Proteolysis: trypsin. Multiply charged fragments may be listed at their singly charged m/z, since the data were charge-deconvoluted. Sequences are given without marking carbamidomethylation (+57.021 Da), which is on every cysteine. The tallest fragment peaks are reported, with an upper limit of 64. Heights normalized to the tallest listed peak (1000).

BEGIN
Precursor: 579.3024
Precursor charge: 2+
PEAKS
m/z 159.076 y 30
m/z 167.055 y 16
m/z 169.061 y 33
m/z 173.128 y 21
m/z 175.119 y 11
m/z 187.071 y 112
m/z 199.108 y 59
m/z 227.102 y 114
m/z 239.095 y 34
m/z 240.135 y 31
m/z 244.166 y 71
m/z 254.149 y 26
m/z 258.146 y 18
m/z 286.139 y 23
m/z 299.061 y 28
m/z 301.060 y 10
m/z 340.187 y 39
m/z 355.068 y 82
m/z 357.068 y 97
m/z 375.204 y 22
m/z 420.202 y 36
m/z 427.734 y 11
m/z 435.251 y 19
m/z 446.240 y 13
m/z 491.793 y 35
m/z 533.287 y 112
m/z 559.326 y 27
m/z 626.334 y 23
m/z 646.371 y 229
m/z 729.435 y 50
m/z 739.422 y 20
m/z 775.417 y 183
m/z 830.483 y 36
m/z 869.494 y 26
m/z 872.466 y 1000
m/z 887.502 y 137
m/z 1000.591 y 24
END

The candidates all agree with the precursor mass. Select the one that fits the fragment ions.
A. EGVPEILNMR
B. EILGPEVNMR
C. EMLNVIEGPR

The answer is A, EGVPEILNMR.

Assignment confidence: very high
Marked peaks: a2 at 159.076, b2-H2O at 169.061, y1 at 175.119, b2 at 187.071, internal-PE-CO at 199.108, internal-PE at 227.102, internal-GVP at 254.149, a3 at 258.146, b3 at 286.139, internal-PEI at 340.187, y3 at 420.202, y7-H2O++ at 427.734, y4 at 533.287, y5 at 646.371, y6 at 775.417, y7 at 872.466